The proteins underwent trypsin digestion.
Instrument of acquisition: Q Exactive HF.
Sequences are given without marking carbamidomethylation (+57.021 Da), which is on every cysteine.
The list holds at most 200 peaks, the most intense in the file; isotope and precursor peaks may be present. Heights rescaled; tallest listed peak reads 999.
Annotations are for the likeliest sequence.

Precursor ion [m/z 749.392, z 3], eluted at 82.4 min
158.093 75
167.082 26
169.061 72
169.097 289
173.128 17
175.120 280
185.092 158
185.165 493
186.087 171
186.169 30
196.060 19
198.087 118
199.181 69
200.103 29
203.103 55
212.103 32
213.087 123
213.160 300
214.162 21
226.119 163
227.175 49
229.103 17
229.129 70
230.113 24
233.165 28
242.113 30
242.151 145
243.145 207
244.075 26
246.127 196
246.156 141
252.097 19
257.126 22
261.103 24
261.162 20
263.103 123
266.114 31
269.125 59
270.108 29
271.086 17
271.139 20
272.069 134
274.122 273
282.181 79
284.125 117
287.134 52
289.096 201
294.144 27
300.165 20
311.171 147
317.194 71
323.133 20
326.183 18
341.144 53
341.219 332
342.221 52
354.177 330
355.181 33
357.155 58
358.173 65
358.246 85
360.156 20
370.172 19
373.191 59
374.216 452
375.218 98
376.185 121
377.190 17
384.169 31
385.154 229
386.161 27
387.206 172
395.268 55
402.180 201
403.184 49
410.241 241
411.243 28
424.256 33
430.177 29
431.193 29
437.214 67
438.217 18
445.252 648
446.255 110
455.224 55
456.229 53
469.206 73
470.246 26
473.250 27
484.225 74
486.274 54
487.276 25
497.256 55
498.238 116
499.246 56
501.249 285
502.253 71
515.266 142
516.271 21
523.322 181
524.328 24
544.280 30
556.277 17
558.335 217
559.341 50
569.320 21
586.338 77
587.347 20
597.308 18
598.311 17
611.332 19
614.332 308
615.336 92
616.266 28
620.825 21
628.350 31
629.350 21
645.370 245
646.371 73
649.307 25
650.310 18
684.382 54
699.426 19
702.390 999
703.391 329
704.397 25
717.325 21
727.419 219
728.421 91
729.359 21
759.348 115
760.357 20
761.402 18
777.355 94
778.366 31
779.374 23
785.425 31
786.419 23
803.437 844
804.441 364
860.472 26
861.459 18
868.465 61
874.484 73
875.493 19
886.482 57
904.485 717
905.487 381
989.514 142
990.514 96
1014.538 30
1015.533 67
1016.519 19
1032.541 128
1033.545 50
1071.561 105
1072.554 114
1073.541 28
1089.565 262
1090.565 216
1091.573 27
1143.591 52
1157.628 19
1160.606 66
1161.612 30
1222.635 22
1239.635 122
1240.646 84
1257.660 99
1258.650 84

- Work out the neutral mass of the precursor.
  Result 2245.154 Da; calc: (m/z − 1.00728) × 3.

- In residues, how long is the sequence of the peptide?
  Peptide length = 22 residues.

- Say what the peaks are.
  y1 +R	175.12
y2 +A	246.16
y3 +A	317.19
y4 +G	374.22
y5 +A	445.25
y6 +L	558.34
y7 +S	645.37
y8 +G	702.39
y9 +T	803.44
y10 +T	904.49
y11 +Q	1032.54
y12 +G	1089.57
y13 +A	1160.61
y14 +P	1257.66
b2 +VI	213.16
b3 +Q	341.22
b4 +C	501.25
b5 +I	614.33
b6 +I	727.42
b7 +F	874.48
b8 +D	989.51
y1-NH3	158.09
y2-NH3	229.13
y3-NH3	300.17
y7-NH3	628.35
y8-H2O	684.38
y9-H2O	785.43
y10-H2O	886.48
y11-H2O	1014.54
y12-H2O	1071.56
y13-NH3	1143.59
y14-H2O	1239.64
y14-NH3^2	620.83
b4-NH3	484.23
b5-NH3	597.31
a2	185.17
a5	586.34
a6	699.43
internal-PA	169.10
internal-DP-CO	185.09
internal-GQ	186.09
internal-II-CO	199.18
internal-AGA	200.10
internal-TT	203.10
internal-QT-H2O	212.10
internal-DP	213.09
internal-PAG	226.12
internal-II	227.18
internal-QT	230.11
internal-IF-CO	233.17
internal-IQ	242.15
internal-CI-CO	246.13
internal-AGQ	257.13
internal-QC-CO	261.10
internal-IF	261.16
internal-FD	263.10
internal-GQT-H2O	269.13
internal-AGAA	271.14
internal-CI	274.12
internal-DPA	284.13
internal-GQT	287.13
internal-QC	289.10
internal-DPAG	341.14
internal-PAGQ	354.18
internal-AGQT	358.17
internal-FDP	360.16
internal-IFD	376.19
internal-CII	387.21
internal-IQC	402.18
internal-FDPA	431.19
internal-PAGQT	455.22
internal-IQCI	515.27
internal-PAGQTT	556.28
a2 M+1	186.17
b2 M+1	214.16
b3 M+1	342.22
internal-PAGQ M+1	355.18
y4 M+1	375.22
internal-IFD M+1	377.19
internal-IQC M+1	403.18
y5 M+1	446.26
b4 M+1	502.25
internal-IQCI M+1	516.27
y6 M+1	559.34
b5 M+1	615.34
y7-NH3 M+1	629.35
y7 M+1	646.37
y8 M+1	703.39
y8 M+2	704.40
b6 M+1	728.42
y9 M+1	804.44
b7 M+1	875.49
y10 M+1	905.49
b8 M+1	990.51
y11 M+1	1033.55
y12 M+1	1090.57
y12 M+2	1091.57
y13 M+1	1161.61
y14-H2O M+1	1240.65

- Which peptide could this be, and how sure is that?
  1. VIQCIIFDPAGQTTGSLAGAAR | 99%

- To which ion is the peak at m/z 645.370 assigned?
  The ion y7 gives the peak at m/z 645.370; it corresponds to the last 7 residues (SLAGAAR), charge 1+.

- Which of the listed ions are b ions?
  b2, b3, b4, b5, b6, b7 and b8.

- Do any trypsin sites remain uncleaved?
  No.

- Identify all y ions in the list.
  y1, y2, y3, y4, y5, y6, y7, y8, y9, y10, y11, y12, y13 and y14.